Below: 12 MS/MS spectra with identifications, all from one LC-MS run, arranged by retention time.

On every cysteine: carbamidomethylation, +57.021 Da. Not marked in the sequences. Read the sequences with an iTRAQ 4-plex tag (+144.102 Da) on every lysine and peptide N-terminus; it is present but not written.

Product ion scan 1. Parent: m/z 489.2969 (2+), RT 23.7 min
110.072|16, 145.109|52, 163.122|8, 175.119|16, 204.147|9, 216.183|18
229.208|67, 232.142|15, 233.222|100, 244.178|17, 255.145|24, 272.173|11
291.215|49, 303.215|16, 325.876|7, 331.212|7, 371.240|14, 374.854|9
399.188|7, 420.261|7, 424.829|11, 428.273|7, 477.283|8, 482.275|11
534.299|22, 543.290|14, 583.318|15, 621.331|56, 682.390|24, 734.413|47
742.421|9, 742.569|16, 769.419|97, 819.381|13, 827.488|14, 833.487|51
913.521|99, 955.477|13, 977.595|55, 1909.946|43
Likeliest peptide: VLSGGEK
Certainty: 0.99
Other possibilities: none close
PTMs: only the fixed ones
Chemical formula: C37[13C]6H76N10[15N]2O13
Precursor error: -0.4 ppm
Explained intensity: 25%
Neutral mass: 976.579 Da
Interpreted peaks: cleaved tag (145.109), a1 (216.183), b1 (244.178), y1 (291.215), y2 (420.261), y3 (477.283), y4 (534.299), y5 (621.331), y6 (734.413)

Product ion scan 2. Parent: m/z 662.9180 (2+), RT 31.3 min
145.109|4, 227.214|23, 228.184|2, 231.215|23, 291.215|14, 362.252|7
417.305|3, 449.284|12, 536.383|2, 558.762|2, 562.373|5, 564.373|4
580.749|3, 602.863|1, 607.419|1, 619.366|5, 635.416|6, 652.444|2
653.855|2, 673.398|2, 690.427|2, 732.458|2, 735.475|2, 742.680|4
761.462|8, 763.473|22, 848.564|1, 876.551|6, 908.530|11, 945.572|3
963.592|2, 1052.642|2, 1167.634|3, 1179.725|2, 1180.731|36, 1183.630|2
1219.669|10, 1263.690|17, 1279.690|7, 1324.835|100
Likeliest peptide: KFAQISAK
Certainty: 0.99
Other possibilities: none close
PTMs: only the fixed ones
Chemical formula: C53[13C]9H105N14[15N]3O14
Precursor error: -1.9 ppm
Explained intensity: 60%
Neutral mass: 1323.821 Da
Interpreted peaks: cleaved tag (145.109), y1 (291.215), y2 (362.252), b1 (417.305), y3 (449.284), a2 (536.383), y4 (562.373), b2 (564.373), a3 (607.419), b3 (635.416), y5-NH3 (673.398), y5 (690.427), a4 (735.475), y6 (761.462), b4 (763.473), a5 (848.564), b5 (876.551), y7 (908.530), b6-H2O (945.572), b6 (963.592), parent (1324.835)

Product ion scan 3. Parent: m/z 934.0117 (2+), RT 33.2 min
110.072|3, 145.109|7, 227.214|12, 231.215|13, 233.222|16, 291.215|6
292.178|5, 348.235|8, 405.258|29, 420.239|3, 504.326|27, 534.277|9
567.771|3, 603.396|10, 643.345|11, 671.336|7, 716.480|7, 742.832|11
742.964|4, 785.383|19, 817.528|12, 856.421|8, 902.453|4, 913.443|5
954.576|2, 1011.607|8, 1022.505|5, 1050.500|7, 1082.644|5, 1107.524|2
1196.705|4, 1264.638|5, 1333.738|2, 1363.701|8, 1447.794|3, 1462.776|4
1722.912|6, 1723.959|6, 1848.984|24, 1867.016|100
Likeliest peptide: FQGGHNAGHTLVVGGK
Certainty: 0.99
Other possibilities: none close
PTMs: only the fixed ones
Chemical formula: C77[13C]6H131N25[15N]2O22
Precursor error: -0.8 ppm
Explained intensity: 76%
Protein: Adenylosuccinate synthetase (purA, Q5F9J5)
Residues: 34-49
Neutral mass: 1866.009 Da
Interpreted peaks: imm. H (110.072), cleaved tag (145.109), y1 (291.215), b1 (292.178), y2 (348.235), y3 (405.258), b2 (420.239), y4 (504.326), b4 (534.277), b10-NH3^2 (567.771), y5 (603.396), a5 (643.345), b5 (671.336), y6 (716.480), b6 (785.383), y7 (817.528), b7 (856.421), b8 (913.443), y8 (954.576), y9 (1011.607), a9 (1022.505), b9 (1050.500), y10 (1082.644), b11 (1264.638), y12 (1333.738), b12 (1363.701), y14 (1447.794), b13 (1462.776), parent (1867.016)

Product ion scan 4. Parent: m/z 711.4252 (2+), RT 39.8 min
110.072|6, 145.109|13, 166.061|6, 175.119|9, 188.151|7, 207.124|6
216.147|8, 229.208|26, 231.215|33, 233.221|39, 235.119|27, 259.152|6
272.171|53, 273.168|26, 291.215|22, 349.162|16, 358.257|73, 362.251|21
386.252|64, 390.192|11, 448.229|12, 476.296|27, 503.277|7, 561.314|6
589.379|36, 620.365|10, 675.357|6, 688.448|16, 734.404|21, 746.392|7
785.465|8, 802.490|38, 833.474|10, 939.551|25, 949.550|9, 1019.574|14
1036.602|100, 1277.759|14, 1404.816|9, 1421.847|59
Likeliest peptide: AGLPHNVLNAK
Certainty: 0.99
Other possibilities: none close
PTMs: only the fixed ones
Chemical formula: C58[13C]6H108N18[15N]2O16
Precursor error: -2.5 ppm
Explained intensity: 75%
Protein: Protein translocase subunit SecA (secA, Q5F807)
Residues: 467-477
Neutral mass: 1420.836 Da
Interpreted peaks: imm. H (110.072), cleaved tag (145.109), a1 (188.151), internal-PH-CO (207.124), b1 (216.147), internal-PH (235.119), b2 (273.168), y1 (291.215), internal-PHN (349.162), a3 (358.257), y2 (362.251), b3 (386.252), internal-PHNV (448.229), y3 (476.296), internal-PHNVL (561.314), y4 (589.379), b5 (620.365), internal-PHNVLN (675.357), y5 (688.448), b6 (734.404), y6-NH3 (785.465), y6 (802.490), b7 (833.474), y7 (939.551), y8-NH3 (1019.574), y8 (1036.602), parent (1421.847)

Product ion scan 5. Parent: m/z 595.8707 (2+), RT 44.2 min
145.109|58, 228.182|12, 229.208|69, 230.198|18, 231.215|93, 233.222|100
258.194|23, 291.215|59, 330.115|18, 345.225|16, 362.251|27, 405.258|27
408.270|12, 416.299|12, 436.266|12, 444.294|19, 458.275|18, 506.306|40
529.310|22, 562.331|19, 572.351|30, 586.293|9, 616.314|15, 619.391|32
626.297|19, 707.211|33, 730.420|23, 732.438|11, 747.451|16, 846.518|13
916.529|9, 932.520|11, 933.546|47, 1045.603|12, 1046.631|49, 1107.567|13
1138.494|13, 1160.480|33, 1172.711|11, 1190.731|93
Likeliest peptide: LSVQLTNK
Certainty: 0.99
Other possibilities: none close
PTMs: only the fixed ones
Chemical formula: C47[13C]6H95N13[15N]2O15
Precursor error: -0.5 ppm
Explained intensity: 47%
Protein: Glutamyl-tRNA reductase (hemA, Q9ZHD6)
Residues: 377-384
Neutral mass: 1189.727 Da
Interpreted peaks: cleaved tag (145.109), a1 (230.198), b1 (258.194), y1 (291.215), b2 (345.225), y2 (405.258), a3 (416.299), b3 (444.294), y7-H2O^2 (458.275), y3 (506.306), b4 (572.351), y4 (619.391), y5-NH3 (730.420), y5 (747.451), y6 (846.518), y7-NH3 (916.529), y7 (933.546), parent (1190.731)
Probable second peptide in the scan: LAEAVAEAK, 2+, precursor 595.35. Ions: y2 (362.251), b4 (529.310), y4 (562.331), y6 (732.438), y8 (932.520)

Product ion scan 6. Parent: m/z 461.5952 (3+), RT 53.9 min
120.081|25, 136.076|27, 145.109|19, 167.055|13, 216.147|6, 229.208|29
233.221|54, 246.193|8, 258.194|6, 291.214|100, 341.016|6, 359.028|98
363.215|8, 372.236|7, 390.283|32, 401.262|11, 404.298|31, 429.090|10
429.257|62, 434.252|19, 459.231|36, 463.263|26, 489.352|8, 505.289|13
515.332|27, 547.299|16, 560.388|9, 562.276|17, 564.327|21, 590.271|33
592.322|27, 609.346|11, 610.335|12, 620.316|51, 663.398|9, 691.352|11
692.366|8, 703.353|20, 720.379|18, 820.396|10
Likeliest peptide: LGNYQMQLK
Certainty: 0.99
Other possibilities: none close
PTMs: only the fixed ones
Chemical formula: C56[13C]6H103N15[15N]2O16S
Precursor error: +0.5 ppm
Explained intensity: 40%
Neutral mass: 1381.764 Da
Interpreted peaks: imm. Y (136.076), cleaved tag (145.109), b1 (258.194), y1 (291.214), a3 (401.262), y2 (404.298), b3 (429.257), y3-NH3 (515.332), a4 (564.327), b4 (592.322), y4 (663.398), b5-NH3 (703.353), b5 (720.379)
Probable second peptide in the scan: AFAADAEAVVK, 3+, precursor 460.60. Ions: b2 (363.215), y2 (390.283), b3 (434.252), y3 (489.352), b4 (505.289), y4 (560.388), b5 (620.316), b6 (691.352), b7 (820.396)

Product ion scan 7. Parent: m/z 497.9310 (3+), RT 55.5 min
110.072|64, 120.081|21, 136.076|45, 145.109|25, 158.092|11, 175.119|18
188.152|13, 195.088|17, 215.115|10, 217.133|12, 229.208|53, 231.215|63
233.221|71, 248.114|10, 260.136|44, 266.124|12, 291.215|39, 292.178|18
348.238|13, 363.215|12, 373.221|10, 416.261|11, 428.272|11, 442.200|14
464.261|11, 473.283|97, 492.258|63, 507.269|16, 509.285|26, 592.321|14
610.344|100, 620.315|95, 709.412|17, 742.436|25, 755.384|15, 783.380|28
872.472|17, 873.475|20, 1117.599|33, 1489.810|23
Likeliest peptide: FAEQYVHGALGR
Certainty: 0.99
Other possibilities: none close
PTMs: only the fixed ones
Chemical formula: C65[13C]3H102N19[15N]O18
Precursor error: -2.7 ppm
Explained intensity: 59%
Neutral mass: 1490.771 Da
Interpreted peaks: imm. H (110.072), imm. F (120.081), imm. Y (136.076), cleaved tag (145.109), y1-NH3 (158.092), y1 (175.119), internal-HG (195.088), y2-NH3 (215.115), internal-HGA (266.124), b1 (292.178), b2 (363.215), y4 (416.261), a3 (464.261), y5 (473.283), b3 (492.258), a4 (592.321), y6 (610.344), b4 (620.315), y7 (709.412), a5 (755.384), b5 (783.380), y8 (872.472)

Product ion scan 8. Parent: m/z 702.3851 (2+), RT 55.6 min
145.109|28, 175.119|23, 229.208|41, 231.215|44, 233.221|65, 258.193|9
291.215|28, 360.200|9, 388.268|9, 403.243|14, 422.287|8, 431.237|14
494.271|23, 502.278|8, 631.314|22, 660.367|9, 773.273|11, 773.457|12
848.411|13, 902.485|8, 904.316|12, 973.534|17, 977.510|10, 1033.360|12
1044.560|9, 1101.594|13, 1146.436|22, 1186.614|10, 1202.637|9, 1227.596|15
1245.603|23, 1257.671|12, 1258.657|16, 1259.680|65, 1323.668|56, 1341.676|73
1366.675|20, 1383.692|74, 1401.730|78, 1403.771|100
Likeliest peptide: GTGAAEIAAITER
Certainty: 0.90
Other possibilities: none close
PTMs: only the fixed ones
Chemical formula: C56[13C]3H102N17[15N]O21
Precursor error: +1.3 ppm
Explained intensity: 19%
Protein: Deoxyribonuclease (yjjV, A0A1D3J4L7)
Residues: 236-248
Neutral mass: 1402.756 Da
Interpreted peaks: cleaved tag (145.109), y1 (175.119), b3 (360.200), a4 (403.243), b4 (431.237), b5 (502.278), b6 (631.314), y6 (660.367), y7 (773.457), y8 (902.485), y9 (973.534), y10 (1044.560), y11 (1101.594), y12 (1202.637)

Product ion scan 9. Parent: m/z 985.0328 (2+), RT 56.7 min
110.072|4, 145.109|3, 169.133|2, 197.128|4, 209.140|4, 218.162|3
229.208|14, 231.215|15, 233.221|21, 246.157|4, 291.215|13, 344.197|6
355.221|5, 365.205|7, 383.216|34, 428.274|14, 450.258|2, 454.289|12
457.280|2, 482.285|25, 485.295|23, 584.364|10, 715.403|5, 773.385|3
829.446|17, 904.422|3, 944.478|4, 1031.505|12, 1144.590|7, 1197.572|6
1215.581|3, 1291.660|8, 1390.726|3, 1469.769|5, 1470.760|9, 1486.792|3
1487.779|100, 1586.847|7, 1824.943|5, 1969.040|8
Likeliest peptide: THVPVFISDNMVGHK
Certainty: 0.99
Other possibilities: none close
PTMs: only the fixed ones
Chemical formula: C83[13C]6H141N23[15N]2O23S
Precursor error: +0.8 ppm
Explained intensity: 80%
Protein: Small ribosomal subunit protein uS19 (rpsS, Q5F5T1)
Residues: 56-70
Neutral mass: 1968.051 Da
Interpreted peaks: imm. H (110.072), cleaved tag (145.109), internal-VP-CO (169.133), internal-VP (197.128), a1 (218.162), b1 (246.157), y1 (291.215), internal-PVF (344.197), a2 (355.221), b2-H2O (365.205), b2 (383.216), y2 (428.274), a3 (454.289), internal-PVFI (457.280), b3 (482.285), y3 (485.295), y4 (584.364), y5 (715.403), y6 (829.446), y7 (944.478), y8 (1031.505), y9 (1144.590), y10 (1291.660), y11 (1390.726), y12-H2O (1469.769), y12-NH3 (1470.760), y12 (1487.779), y13 (1586.847)

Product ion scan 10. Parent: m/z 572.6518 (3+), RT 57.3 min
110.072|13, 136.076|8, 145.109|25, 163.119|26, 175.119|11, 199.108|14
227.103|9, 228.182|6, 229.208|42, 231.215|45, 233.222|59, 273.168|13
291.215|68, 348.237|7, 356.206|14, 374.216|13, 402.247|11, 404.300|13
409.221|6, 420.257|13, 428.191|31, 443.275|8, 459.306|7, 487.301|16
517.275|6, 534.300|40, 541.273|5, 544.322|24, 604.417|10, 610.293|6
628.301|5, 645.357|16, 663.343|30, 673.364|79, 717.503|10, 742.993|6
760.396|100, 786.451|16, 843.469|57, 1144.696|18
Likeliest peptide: QTLGELGLPENEK
Certainty: 0.99
Other possibilities: none close
PTMs: only the fixed ones
Chemical formula: C69[13C]6H126N18[15N]2O25
Precursor error: -0.5 ppm
Explained intensity: 61%
Neutral mass: 1714.934 Da
Interpreted peaks: cleaved tag (145.109), internal-PE-CO (199.108), internal-PE (227.103), b1 (273.168), y1 (291.215), b2-H2O (356.206), b2 (374.216), y2-H2O (402.247), y2 (420.257), a3 (459.306), b3 (487.301), y3-NH3 (517.275), y3 (534.300), b4 (544.322), y4 (663.343), b5 (673.364), y5 (760.396), b6 (786.451), b7 (843.469)

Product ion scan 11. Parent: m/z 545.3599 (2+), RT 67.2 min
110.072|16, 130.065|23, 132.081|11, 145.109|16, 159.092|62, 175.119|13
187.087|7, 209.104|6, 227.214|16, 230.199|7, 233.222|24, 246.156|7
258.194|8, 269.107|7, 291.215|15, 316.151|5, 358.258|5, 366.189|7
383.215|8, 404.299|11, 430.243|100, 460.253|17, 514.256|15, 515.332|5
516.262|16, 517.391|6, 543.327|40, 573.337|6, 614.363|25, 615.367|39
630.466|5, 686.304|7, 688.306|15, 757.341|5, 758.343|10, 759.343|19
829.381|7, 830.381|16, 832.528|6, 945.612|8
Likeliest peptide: LSDILLK
Certainty: 0.90
Other possibilities: none close
PTMs: only the fixed ones
Chemical formula: C45[13C]6H92N10[15N]2O13
Precursor error: +0.3 ppm
Explained intensity: 14%
Neutral mass: 1088.705 Da
Interpreted peaks: cleaved tag (145.109), a1 (230.199), b1 (258.194), y1 (291.215), y2 (404.299), b3 (460.253), b4 (573.337), y4 (630.466), y6 (832.528)

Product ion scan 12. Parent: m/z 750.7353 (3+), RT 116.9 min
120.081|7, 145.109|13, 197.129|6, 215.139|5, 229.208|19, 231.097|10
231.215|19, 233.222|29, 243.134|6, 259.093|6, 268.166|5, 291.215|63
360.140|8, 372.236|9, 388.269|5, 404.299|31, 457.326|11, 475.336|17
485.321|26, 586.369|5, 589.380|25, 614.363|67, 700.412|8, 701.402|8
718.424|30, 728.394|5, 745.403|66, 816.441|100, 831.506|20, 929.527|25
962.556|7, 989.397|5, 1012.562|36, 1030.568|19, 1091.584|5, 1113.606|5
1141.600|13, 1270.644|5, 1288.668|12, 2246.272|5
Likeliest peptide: LNLEMALTEEMLENALK
Certainty: 0.99
Other possibilities: none close
PTMs: only the fixed ones
Chemical formula: C92[13C]6H168N22[15N]2O31S2
Precursor error: -2.2 ppm
Explained intensity: 87%
Protein: Pyridoxine 5'-phosphate synthase (pdxJ, Q5F6P1)
Residues: 66-82
Neutral mass: 2249.184 Da
Interpreted peaks: cleaved tag (145.109), internal-LT-H2O (197.129), internal-LT (215.139), internal-TE (231.097), internal-LE (243.134), internal-EE (259.093), y1 (291.215), internal-TEE (360.140), b2 (372.236), y2 (404.299), a3 (457.326), y3 (475.336), b3 (485.321), a4 (586.369), y4 (589.380), b4 (614.363), y5-H2O (700.412), y5-NH3 (701.402), y5 (718.424), b5 (745.403), b6 (816.441), y6 (831.506), b7 (929.527), y7 (962.556), b8-H2O (1012.562), b8 (1030.568), y8 (1091.584), b9-H2O (1141.600), b10-H2O (1270.644), b10 (1288.668)

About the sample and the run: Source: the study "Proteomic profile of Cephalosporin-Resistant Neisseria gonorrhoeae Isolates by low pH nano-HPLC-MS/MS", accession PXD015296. Sample: Neisseria gonorrhoeae. Cells grown 20 h on GC agar, lysed in urea/SDS with sonication, reduced, alkylated, acetone-precipitated, trypsin-digested, iTRAQ 4plex labelled and pooled; high-pH RP fractionation into 12 fractions; nano-LC C18 on Q Exactive. The sample was digested using trypsin. Acquisition was done on Q Exactive.